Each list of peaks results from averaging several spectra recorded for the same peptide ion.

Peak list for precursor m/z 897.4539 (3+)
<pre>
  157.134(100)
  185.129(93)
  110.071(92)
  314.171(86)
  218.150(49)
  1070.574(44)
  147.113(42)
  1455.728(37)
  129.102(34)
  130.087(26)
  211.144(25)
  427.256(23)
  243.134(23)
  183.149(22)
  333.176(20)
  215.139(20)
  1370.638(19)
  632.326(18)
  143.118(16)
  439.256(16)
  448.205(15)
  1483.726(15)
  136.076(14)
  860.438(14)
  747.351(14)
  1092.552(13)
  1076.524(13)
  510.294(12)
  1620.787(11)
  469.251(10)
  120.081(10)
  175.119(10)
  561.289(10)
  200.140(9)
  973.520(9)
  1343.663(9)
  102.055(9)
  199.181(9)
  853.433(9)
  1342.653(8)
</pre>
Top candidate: AIELLGTMQGGYNIHPLIDALDDAK + a sodium ion in place of a proton (+21.982 Da) (site open)
Assignment confidence: 99%
Fragment annotation:
<pre>
  157.134(100) a2
  185.129(93) b2
  110.071(92) Imm-H
  314.171(86) none
  218.150(49) y2
  1070.574(44) y10
  147.113(42) y1
  1455.728(37) a14
  129.102(34) y1-H2O
  130.087(26) y1-NH3
  211.144(25) internal PL
  427.256(23) none
  243.134(23) none
  183.149(22) internal PL-CO
  333.176(20) y3
  215.139(20) none
  1370.638(19) b13
  632.326(18) y6
  143.118(16) none
  439.256(16) internal PLID
  448.205(15) y4
  1483.726(15) b14
  136.076(14) Imm-Y
  860.438(14) y8
  747.351(14) y7
  1092.552(13) none
  1076.524(13) none
  510.294(12) internal PLIDA
  1620.787(11) b15
  469.251(10) none
  120.081(10) none
  175.119(10) none
  561.289(10) y5
  200.140(9) y2-H2O
  973.520(9) y9
  1343.663(9) a13 iso1
  102.055(9) none
  199.181(9) none
  853.433(9) none
  1342.653(8) a13
</pre>

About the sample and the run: The sample analysed here came from Escherichia coli. These are HCD spectra.